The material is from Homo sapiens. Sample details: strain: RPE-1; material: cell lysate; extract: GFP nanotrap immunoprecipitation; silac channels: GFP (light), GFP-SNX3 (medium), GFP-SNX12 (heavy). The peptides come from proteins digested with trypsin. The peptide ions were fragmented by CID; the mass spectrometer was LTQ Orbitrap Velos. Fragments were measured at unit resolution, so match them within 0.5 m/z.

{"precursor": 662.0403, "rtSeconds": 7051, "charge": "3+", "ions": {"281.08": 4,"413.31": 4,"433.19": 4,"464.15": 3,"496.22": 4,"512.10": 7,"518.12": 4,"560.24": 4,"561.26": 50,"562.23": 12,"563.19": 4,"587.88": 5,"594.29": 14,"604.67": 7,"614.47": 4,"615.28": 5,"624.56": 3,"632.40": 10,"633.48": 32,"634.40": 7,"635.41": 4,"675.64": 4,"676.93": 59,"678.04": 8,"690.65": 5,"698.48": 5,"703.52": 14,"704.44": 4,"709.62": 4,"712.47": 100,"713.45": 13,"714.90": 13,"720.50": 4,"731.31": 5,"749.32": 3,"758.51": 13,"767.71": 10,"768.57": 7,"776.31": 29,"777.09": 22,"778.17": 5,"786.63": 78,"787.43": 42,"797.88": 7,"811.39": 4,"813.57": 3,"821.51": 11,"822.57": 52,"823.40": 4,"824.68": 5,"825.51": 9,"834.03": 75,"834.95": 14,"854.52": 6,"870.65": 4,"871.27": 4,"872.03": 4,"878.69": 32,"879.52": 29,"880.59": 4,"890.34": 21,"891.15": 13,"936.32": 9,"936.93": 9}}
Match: GFLDQASGSAVLLLR[Label:13C(6)]PGDR[Label:13C(6)] - high, 90%
Mods: a heavy SILAC label on R15 and a heavy SILAC label on R19
From protein: Collagen alpha-1(VIII) chain (COL8A1, P27658)
Organism: Homo sapiens
Measured neutral mass: 1983.099 Da
Residues the ladder does not order: G1-F2, D4-Q5, S9-R19
Marked peaks: [(561.26, "b5 or y10^2+"), (594.29, "y17^3+ or y5-18"), (615.28, "b6-17"), (632.40, "b6"), (633.48, "y12^2+"), (676.93, "y13^2+"), (703.52, "y14-18^2+"), (712.47, "y14^2+"), (767.71, "y15-18^2+ or b15^2+"), (776.31, "b8"), (821.51, "y7-17"), (834.03, "y16^2+"), (890.34, "y17^2+")]